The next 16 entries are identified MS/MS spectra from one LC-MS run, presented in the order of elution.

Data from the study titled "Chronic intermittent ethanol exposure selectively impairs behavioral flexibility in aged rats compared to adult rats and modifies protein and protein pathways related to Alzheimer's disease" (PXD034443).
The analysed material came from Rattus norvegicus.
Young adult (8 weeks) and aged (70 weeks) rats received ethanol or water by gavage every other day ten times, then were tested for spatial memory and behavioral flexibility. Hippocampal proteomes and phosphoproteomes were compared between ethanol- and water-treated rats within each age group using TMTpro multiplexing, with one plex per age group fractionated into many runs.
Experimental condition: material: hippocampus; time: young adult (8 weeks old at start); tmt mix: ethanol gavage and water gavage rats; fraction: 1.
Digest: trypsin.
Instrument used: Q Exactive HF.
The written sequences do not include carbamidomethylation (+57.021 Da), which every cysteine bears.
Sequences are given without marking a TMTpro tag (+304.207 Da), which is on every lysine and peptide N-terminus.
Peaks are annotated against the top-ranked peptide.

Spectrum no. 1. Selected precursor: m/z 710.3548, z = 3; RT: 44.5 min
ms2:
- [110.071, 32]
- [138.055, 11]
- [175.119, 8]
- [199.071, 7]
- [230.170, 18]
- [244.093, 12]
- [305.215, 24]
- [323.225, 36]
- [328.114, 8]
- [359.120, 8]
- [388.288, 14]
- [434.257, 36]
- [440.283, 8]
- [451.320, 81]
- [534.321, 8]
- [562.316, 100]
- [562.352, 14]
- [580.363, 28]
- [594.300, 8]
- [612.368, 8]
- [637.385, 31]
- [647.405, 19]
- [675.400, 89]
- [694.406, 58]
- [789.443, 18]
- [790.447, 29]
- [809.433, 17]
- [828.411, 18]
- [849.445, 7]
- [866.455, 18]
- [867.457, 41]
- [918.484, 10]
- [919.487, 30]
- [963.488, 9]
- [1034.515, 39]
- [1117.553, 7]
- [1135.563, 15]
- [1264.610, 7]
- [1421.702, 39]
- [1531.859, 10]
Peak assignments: 562.316: b2; 675.400: b3; 451.320: y1; 694.406: y4; 434.257: b1; 637.385: y3; 580.363: y2; 305.215: whole tag; 647.405: a3; 789.443: b4; 866.455: y6; 809.433: y5; 562.352: y2-H2O; 244.093: int(NE); 918.484: b5; 534.321: a2; 359.120: int(NED)
Best candidate: EQINEDTEGDGGEK
Confidence: almost certain
Mods: only the fixed ones

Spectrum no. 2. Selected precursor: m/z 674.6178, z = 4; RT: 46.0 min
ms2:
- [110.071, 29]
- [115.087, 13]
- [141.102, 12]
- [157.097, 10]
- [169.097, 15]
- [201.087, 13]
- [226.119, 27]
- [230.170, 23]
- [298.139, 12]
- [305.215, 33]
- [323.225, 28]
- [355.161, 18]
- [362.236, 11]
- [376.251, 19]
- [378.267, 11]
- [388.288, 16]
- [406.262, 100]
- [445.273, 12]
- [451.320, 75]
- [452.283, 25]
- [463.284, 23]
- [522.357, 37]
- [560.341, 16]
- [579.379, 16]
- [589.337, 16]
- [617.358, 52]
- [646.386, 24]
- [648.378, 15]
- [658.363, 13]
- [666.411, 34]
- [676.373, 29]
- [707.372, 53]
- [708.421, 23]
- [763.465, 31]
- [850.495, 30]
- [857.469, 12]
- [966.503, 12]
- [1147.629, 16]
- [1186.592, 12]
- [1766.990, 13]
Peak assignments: 451.320: y1; 666.411: y3; 305.215: whole tag; 763.465: y4; 110.071: immonium H; 676.373: b3; 452.283: b1; 579.379: y2; 589.337: b2; 648.378: a3; 658.363: b3-H2O; 857.469: int(PPDKD); 298.139: int(EAP)
Best candidate: FHSPPDKDEAEAPSQK
Confidence: highly likely
Mods: only the fixed ones; From protein: DNA repair protein XRCC1 (Xrcc1, Q9ESZ0); Protein positions: 151-166

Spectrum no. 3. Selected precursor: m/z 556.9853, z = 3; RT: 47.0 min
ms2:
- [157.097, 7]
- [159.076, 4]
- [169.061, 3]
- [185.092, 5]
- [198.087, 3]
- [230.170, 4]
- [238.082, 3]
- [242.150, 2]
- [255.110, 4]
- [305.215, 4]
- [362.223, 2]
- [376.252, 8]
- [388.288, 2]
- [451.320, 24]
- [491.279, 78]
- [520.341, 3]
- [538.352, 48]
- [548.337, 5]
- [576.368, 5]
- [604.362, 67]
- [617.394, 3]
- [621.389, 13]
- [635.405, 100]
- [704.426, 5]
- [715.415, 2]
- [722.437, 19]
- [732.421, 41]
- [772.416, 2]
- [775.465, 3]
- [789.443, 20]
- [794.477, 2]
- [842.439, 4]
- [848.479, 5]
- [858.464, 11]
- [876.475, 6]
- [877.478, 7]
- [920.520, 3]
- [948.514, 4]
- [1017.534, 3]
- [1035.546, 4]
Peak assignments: 635.405: y3; 491.279: b2; 604.362: b3; 538.352: y2; 732.421: b4; 451.320: y1; 789.443: b5; 722.437: y4; 858.464: b6-H2O; 376.252: b1; 157.097: int(SP-CO); 876.475: b6; 185.092: int(SP); 848.479: a6; 576.368: a3; 704.426: y4-H2O; 159.076: int(SA); 305.215: whole tag; 617.394: y3-H2O; 775.465: y5-H2O; 520.341: y2-H2O; 772.416: b5-NH3; 242.150: int(LQ)
Best candidate: ADLQGSASPSK
Confidence: almost certain
Mods: only the fixed ones; From protein: Phosphofurin acidic cluster sorting protein 1 (Pacs1, O88588); Protein positions: 486-496

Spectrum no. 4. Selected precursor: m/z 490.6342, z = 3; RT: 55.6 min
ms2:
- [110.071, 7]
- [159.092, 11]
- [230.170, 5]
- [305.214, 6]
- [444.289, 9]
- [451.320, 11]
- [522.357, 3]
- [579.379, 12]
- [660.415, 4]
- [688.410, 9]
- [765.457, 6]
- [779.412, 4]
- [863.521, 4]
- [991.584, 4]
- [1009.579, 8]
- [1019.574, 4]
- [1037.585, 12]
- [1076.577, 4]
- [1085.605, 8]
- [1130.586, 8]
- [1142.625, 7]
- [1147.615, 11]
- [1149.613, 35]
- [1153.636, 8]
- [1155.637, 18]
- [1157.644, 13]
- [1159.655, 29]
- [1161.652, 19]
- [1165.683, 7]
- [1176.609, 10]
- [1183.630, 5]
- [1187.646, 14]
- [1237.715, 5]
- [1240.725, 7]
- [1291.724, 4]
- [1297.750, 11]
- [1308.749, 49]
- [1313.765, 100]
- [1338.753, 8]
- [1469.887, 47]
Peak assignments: 1469.887: precursor; 579.379: y3; 159.092: immonium W; 451.320: y1; 688.410: b3-NH3; 1009.579: y6; 305.214: whole tag; 765.457: y4; 991.584: a6; 1019.574: b6; 522.357: y2
Best candidate: RPFWGAK
Confidence: highly likely
Mods: only the fixed ones; From protein: Glycerophosphodiester phosphodiesterase domain containing 2 (Gdpd2, A0ABK0LW95); Protein positions: 314-320

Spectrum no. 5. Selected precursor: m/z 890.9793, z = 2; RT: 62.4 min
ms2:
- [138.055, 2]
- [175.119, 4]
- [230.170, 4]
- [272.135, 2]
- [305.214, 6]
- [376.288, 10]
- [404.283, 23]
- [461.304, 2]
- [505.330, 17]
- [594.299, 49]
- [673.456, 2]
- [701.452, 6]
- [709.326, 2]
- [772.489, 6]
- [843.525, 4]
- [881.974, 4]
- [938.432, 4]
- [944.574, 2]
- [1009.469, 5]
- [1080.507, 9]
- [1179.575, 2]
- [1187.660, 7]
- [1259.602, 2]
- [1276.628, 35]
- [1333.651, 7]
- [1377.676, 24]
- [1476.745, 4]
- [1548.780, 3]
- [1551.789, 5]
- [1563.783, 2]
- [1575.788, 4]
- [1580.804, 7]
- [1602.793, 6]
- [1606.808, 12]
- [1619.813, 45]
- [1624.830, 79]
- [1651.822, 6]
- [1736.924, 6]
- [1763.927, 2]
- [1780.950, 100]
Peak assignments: 1780.950: precursor; 594.299: y5; 1276.628: y12; 1377.676: y13; 404.283: b1; 505.330: b2; 376.288: a1; 1080.507: y10; 1187.660: b9; 305.214: whole tag; 701.452: b4; 772.489: b5; 1009.469: y9; 175.119: y1; 843.525: b6; 881.974: precursor-H2O++; 938.432: y8; 944.574: b7; 1179.575: y11; 673.456: a4; 709.326: y6; 1259.602: y12-NH3; 272.135: y2-NH3
Best candidate: VTPVAATQDGFTNR
Confidence: almost certain
Mods: only the fixed ones; From protein: Secretogranin-3 (Scg3, P47868); Protein positions: 233-246

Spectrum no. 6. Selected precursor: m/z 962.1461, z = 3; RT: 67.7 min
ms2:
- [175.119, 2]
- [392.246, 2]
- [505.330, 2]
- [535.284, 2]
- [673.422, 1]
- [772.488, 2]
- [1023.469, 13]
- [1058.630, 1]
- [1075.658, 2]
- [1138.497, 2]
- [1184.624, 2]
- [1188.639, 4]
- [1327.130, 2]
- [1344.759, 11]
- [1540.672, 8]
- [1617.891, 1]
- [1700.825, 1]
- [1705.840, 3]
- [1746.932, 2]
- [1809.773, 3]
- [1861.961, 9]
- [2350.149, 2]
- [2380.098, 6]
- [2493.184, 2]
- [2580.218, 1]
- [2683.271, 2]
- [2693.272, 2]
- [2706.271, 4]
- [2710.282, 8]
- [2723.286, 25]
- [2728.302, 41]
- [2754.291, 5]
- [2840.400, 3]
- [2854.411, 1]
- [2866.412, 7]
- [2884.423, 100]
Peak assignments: 2884.423: precursor; 1023.469: y10; 1344.759: b10; 1861.961: b15; 1540.672: y15; 2380.098: y23; 1809.773: y18; 1075.658: b7; 535.284: y5; 505.330: b2; 1746.932: b14; 1138.497: y11; 392.246: b1; 2493.184: y24; 2350.149: b20; 772.488: b5; 2693.272: b24-NH3; 175.119: y1; 673.422: b4; 1617.891: b13; 1058.630: b7-NH3
Best candidate: SLPAVFRPGDSSVEDGQSSEATTSR
Confidence: highly likely
Mods: only the fixed ones

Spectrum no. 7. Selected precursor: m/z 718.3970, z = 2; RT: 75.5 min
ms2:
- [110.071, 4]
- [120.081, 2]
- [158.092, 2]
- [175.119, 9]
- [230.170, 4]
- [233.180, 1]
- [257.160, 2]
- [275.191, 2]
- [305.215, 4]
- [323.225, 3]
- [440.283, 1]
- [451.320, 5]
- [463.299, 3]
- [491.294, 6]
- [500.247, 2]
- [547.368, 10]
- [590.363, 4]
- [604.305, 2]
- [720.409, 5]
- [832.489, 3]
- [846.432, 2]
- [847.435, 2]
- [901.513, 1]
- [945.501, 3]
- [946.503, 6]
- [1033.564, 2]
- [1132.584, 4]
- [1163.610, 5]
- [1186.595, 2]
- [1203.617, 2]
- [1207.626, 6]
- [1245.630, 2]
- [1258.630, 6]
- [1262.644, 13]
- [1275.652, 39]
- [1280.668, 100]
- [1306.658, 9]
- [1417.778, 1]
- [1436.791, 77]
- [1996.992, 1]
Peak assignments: 175.119: y1; 491.294: b1; 305.215: whole tag; 590.363: b2; 945.501: y8; 463.299: a1; 832.489: b4; 604.305: y5; 846.432: y7; 1033.564: b6; 158.092: y1-NH3; 257.160: y2-NH3; 500.247: y4-NH3; 901.513: b5-H2O
Best candidate: WVEISNEVR
Confidence: highly likely
Mods: only the fixed ones; From protein: Nucleolar transcription factor 1 (Ubtf, P25977); Protein positions: 72-80

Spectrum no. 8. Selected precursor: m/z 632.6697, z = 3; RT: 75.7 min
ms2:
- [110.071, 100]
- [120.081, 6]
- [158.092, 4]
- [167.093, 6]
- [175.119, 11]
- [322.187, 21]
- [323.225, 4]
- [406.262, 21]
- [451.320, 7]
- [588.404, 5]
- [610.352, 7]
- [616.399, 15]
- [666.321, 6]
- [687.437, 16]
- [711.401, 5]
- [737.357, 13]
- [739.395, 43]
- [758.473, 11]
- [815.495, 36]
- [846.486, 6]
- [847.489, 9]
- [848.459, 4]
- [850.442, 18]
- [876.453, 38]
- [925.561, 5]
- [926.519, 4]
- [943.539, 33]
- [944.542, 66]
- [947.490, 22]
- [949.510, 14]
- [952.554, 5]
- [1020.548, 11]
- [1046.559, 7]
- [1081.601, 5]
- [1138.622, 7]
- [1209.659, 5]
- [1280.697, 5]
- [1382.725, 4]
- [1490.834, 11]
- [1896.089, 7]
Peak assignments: 110.071: immonium H; 739.395: b4; 876.453: b5; 947.490: b6; 322.187: y2; 850.442: y8; 949.510: y9; 737.357: y7; 1020.548: y10; 175.119: y1; 1046.559: b7; 610.352: b3; 666.321: y6; 120.081: immonium F; 711.401: a4; 848.459: a5; 158.092: y1-NH3
Best candidate: GTFEHAVLAAGTDFR
Confidence: highly likely
Mods: only the fixed ones

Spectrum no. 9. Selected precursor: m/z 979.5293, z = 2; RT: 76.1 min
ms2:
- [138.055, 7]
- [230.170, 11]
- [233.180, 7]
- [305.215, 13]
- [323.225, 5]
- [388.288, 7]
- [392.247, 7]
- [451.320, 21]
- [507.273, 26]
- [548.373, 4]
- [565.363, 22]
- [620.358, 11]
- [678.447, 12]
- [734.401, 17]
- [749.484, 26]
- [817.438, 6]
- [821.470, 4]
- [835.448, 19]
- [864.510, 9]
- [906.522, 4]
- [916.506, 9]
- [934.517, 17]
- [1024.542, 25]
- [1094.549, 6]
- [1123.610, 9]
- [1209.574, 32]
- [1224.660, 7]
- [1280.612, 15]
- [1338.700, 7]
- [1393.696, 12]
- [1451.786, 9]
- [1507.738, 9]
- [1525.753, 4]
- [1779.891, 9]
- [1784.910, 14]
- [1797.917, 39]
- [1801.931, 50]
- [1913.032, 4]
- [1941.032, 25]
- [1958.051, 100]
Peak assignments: 1958.051: precursor; 1209.574: b8; 507.273: b2; 749.484: y4; 1024.542: y6; 565.363: y2; 451.320: y1; 835.448: b5; 734.401: b4; 934.517: b6; 1280.612: b9; 305.215: whole tag; 1393.696: b10; 678.447: y3; 620.358: b3; 916.506: b6-H2O; 1451.786: y10; 1123.610: y7; 1507.738: b11; 864.510: y5; 1224.660: y8; 1338.700: y9; 392.247: b1; 1094.549: b7; 817.438: b5-H2O; 906.522: a6
Best candidate: SDLNTVCDALNK
Confidence: almost certain
Mods: only the fixed ones; From protein: Tryptophan 5-hydroxylase 2 (Tph2, Q8CGU9); Protein positions: 467-478

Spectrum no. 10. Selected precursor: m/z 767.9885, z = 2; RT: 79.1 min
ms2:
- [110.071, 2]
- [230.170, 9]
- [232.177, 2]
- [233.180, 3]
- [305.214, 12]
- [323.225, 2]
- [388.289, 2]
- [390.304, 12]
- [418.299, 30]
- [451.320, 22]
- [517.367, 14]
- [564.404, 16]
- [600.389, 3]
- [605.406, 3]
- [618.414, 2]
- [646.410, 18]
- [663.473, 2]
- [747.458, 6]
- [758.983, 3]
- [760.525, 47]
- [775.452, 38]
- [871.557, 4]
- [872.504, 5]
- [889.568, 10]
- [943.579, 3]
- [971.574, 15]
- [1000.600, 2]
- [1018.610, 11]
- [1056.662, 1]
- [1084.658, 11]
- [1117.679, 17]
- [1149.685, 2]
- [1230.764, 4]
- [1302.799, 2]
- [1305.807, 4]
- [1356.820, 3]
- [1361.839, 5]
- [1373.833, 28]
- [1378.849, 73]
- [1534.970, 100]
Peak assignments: 1534.970: precursor; 760.525: y4; 775.452: b4; 418.299: b1; 451.320: y1; 646.410: b3; 1117.679: y7; 564.404: y2; 971.574: b6; 517.367: b2; 305.214: whole tag; 390.304: a1; 1084.658: b7; 1018.610: y6; 889.568: y5; 747.458: a4; 872.504: b5; 871.557: y5-H2O; 943.579: a6; 758.983: precursor-H2O++; 1000.600: y6-H2O; 663.473: y3; 618.414: a3; 1056.662: a7
Best candidate: IVEEPVLK
Confidence: almost certain
Mods: only the fixed ones; From protein: Phosphatidylinositol 4-kinase alpha (Pi4ka, O08662); Protein positions: 333-340

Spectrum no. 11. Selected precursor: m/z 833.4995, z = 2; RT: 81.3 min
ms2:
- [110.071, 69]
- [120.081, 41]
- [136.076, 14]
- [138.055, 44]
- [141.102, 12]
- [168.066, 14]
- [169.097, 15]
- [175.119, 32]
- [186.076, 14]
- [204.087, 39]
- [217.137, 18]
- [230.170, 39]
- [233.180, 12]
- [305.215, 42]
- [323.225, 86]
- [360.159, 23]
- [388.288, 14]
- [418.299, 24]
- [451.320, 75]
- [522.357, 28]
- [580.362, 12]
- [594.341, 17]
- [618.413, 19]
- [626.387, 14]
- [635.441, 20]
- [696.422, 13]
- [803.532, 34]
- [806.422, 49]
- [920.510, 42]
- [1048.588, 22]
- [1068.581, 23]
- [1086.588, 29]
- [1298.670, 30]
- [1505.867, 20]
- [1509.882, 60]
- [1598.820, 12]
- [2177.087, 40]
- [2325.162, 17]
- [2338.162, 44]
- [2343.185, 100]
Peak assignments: 451.320: y1; 305.215: whole tag; 418.299: b1; 1048.588: y6; 618.413: b3; 580.362: y2
Best candidate: ILSPEEIEK
Confidence: highly likely
Mods: only the fixed ones; From protein: Proteasome subunit alpha type-7 (Psma7, P48004); Protein positions: 225-233

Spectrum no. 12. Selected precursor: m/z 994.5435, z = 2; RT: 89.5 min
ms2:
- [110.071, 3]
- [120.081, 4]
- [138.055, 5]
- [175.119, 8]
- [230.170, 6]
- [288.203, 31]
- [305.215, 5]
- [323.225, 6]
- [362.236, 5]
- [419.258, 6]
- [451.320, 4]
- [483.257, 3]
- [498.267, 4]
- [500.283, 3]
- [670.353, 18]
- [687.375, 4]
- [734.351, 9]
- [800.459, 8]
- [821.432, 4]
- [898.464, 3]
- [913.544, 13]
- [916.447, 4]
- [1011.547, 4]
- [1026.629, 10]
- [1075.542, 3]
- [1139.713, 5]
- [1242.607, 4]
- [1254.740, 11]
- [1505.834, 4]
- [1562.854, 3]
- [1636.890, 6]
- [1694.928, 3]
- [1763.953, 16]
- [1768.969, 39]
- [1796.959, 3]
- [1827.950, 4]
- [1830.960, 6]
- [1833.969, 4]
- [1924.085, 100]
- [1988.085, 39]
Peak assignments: 1988.085: precursor; 288.203: y2; 670.353: y6-CH4SO; 913.544: b8; 1254.740: b11; 1026.629: b9; 734.351: y6; 800.459: b7; 175.119: y1; 1636.890: b15-CH4SO; 419.258: b2; 362.236: b1; 305.215: whole tag; 1139.713: b10; 1505.834: y15-CH4SO; 1011.547: y9-CH4SO; 687.375: b6; 1562.854: y16-CH4SO; 483.257: y4-NH3; 500.283: y4; 1075.542: y9; 898.464: y8-CH4SO
Best candidate: GGPGGGLIIIDSM[Oxidation]PDIR
Confidence: almost certain
Mods: oxidation on M13; From protein: Protein unc-13 homolog A (Unc13a, Q62768); Protein positions: 492-508

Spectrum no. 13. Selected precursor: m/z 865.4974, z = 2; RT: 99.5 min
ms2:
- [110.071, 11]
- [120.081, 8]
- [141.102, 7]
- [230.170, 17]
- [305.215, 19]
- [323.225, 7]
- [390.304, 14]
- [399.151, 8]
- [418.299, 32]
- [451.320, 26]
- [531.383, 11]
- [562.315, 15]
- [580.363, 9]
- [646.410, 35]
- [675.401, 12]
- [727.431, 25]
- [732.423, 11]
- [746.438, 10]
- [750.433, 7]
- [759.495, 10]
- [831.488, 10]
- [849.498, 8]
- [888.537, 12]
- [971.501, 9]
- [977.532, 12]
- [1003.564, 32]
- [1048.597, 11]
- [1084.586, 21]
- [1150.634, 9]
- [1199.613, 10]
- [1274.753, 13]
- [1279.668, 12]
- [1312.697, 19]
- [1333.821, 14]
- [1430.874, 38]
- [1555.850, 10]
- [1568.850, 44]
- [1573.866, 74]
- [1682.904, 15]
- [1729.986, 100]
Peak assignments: 1729.986: precursor; 646.410: b3; 418.299: b1; 1003.564: b6; 451.320: y1; 727.431: y3; 1084.586: y6; 1312.697: y8; 305.215: whole tag; 390.304: a1; 1279.668: b8; 888.537: b5; 531.383: b2; 1199.613: y7; 759.495: b4; 1150.634: b7; 971.501: y5; 580.363: y2; 120.081: immonium F
Best candidate: ILDLEDFEK
Confidence: almost certain
Mods: only the fixed ones; From protein: Dishevelled associated activator of morphogenesis 2 (Daam2, A0A0G2K988); Protein positions: 634-642

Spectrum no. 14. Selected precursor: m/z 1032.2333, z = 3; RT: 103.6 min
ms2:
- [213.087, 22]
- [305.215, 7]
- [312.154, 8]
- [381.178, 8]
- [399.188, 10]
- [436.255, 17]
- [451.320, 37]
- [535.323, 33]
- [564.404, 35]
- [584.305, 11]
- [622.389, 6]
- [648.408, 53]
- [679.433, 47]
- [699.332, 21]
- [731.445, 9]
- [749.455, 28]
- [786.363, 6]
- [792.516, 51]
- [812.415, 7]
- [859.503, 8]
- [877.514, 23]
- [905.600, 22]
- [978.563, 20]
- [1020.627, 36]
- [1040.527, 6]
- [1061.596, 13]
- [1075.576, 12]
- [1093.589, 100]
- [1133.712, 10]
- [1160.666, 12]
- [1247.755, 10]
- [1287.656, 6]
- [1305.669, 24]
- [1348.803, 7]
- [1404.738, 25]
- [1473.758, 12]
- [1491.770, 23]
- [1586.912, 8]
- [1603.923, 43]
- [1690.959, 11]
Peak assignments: 1093.589: b7; 648.408: b3; 792.516: y4; 679.433: y3; 1603.923: y12; 451.320: y1; 1020.627: y6; 564.404: y2; 535.323: b2; 749.455: b4; 1404.738: b10; 1305.669: b9; 1491.770: b11; 877.514: b5; 213.087: int(DP); 905.600: y5; 978.563: b6; 436.255: b1; 1075.576: b7-H2O; 1473.758: b11-H2O; 1690.959: y13; 584.305: int(PGTTNL); 1133.712: y7; 1247.755: y8; 399.188: int(PDVS); 731.445: b4-H2O; 859.503: b5-H2O; 312.154: int(PDV); 1348.803: y9; 305.215: whole tag; 1287.656: b9-H2O
Best candidate: MVITQTDPDVSPGTTNLDIIDLK
Confidence: almost certain
Mods: only the fixed ones

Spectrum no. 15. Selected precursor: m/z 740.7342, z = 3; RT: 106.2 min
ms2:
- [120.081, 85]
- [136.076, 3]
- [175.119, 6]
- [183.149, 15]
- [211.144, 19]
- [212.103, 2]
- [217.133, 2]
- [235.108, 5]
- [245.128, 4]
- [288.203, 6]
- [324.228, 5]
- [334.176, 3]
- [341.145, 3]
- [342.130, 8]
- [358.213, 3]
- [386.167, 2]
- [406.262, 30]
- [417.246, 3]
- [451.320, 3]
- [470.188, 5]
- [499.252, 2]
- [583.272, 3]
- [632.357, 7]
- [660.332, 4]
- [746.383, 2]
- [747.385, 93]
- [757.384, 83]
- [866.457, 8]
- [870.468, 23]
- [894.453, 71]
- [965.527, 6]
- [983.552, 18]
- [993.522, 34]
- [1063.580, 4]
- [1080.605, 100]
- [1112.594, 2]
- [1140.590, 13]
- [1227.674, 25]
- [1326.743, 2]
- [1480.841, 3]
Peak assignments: 1080.605: y9; 747.385: b4; 120.081: immonium F; 757.384: y6; 894.453: b5; 993.522: b6; 406.262: b1; 1227.674: y10; 870.468: y7; 211.144: int(PL); 983.552: y8; 183.149: int(PL-CO); 1140.590: b7; 866.457: a5; 342.130: int(PED); 632.357: b3; 288.203: y2; 965.527: a6; 175.119: y1; 324.228: int(PLL); 470.188: int(PNEE); 660.332: y5; 245.128: int(FP); 1063.580: y9-NH3; 358.213: int(FPL); 417.246: y3; 341.145: int(PNE); 583.272: int(PNEEL); 217.133: int(FP-CO); 1112.594: a7; 212.103: int(PN); 1326.743: y11
Best candidate: TPEDFVFPLLPNEELR
Confidence: almost certain
Mods: only the fixed ones; From protein: E3 ubiquitin-protein ligase ARIH2 (Arih2, A0A8I6A0Y1); Protein positions: 195-210

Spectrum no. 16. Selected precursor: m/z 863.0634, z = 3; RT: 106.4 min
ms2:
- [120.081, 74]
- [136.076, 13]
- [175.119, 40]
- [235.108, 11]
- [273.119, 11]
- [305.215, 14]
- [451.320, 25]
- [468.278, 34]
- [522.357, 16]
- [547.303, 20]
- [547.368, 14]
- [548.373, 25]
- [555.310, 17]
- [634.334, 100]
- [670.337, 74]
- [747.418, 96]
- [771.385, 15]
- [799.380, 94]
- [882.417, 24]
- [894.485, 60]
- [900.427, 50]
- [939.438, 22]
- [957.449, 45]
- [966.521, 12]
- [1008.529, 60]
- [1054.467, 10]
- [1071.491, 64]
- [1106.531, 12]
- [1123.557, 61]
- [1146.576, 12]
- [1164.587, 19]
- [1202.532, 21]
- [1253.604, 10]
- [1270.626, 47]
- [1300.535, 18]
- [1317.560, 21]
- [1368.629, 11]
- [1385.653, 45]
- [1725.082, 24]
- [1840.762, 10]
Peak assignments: 634.334: y5; 747.418: y6; 799.380: b4; 670.337: b3; 120.081: immonium F; 1071.491: b7; 1123.557: y9; 1008.529: y8; 894.485: y7; 900.427: b5; 1270.626: y10; 957.449: b6; 1385.653: y11; 175.119: y1; 468.278: b1; 882.417: b5-H2O; 939.438: b6-H2O; 1202.532: b8; 1317.560: b9; 547.303: y4; 1300.535: b9-NH3; 555.310: b2; 771.385: a4; 305.215: whole tag; 136.076: immonium Y; 1106.531: y9-NH3; 273.119: int(TGN); 1368.629: y11-NH3; 1253.604: y10-NH3; 1054.467: b7-NH3; 1840.762: b13
Best candidate: YSDETGNMDFDNFISCLVR
Confidence: almost certain
Mods: only the fixed ones